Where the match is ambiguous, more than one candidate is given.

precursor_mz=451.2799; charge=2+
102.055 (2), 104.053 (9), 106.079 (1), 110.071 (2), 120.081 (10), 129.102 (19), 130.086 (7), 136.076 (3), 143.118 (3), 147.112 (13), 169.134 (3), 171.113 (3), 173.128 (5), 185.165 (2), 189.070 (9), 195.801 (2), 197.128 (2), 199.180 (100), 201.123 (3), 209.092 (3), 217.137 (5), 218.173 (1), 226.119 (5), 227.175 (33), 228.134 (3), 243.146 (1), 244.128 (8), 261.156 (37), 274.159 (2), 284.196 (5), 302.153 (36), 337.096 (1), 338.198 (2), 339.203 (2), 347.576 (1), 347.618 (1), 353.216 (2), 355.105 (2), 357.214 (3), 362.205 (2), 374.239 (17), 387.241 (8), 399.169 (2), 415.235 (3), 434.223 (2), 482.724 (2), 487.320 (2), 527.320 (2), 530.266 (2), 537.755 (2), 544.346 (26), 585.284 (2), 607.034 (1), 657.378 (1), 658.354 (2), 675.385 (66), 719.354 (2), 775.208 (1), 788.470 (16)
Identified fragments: {"a2+": 199.180, "y6+": 675.385, "y2+": 261.156, "internal LMG": 302.153, "b2+": 227.175, "y5+": 544.346, "y1-H2O+": 129.102, "y3+": 374.239, "y7+": 788.470, "y1+": 147.112, "imm M": 104.053, "internal MG": 189.070, "a4+": 387.241, "y2-NH3+": 244.128, "y1-NH3+": 130.086, "internal GLL": 284.196, "internal GL-CO": 143.118, "internal GL": 171.113, "b4+": 415.235, "y3-NH3+": 357.214, "internal LN": 228.134, "y4+": 487.320, "y6-NH3+": 658.354, "y5-NH3+": 527.320, "y6++": 338.198, "y2-H2O+": 243.146}
Hits:
1. LLMGLLNK - 99%
Molecular formula: C41H76N10O10S; Precursor error: -1.6 ppm; Cleavages seen: 7 of 7; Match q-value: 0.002; Source protein: Macrophage migration inhibitory factor (mif, Q0ZBR7); Location: 79-86; Taxon: Danio rerio; Stretches of unproven order: none

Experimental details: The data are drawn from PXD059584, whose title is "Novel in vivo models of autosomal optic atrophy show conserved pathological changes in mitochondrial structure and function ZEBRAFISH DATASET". Origin (species): Danio rerio. Recorded for this sample: material: larval heads. Peptides were produced with trypsin as the protease. The instrument was Q Exactive. The peak lists were processed by MaxQuant, which moves fragments of known charge to their 1+ m/z.